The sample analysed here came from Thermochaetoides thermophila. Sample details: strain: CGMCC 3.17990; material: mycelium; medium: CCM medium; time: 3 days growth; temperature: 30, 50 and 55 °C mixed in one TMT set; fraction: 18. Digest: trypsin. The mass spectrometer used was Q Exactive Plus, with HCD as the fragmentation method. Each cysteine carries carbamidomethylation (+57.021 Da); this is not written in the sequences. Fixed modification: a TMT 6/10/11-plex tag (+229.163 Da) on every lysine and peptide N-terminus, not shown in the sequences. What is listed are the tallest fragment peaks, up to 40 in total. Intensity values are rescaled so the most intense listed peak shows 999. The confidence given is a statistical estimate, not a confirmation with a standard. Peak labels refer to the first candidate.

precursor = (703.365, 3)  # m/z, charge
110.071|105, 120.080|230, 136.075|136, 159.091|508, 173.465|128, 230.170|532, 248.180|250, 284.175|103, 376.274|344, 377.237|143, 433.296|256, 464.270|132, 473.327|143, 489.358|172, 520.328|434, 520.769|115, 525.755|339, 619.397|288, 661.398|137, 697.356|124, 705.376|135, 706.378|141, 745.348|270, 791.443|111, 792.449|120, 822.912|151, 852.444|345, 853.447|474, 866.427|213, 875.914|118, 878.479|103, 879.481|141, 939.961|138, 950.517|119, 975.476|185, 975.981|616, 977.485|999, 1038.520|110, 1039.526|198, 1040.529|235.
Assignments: no assignments
ID: no reliable match
Measured neutral mass: 2107.073 Da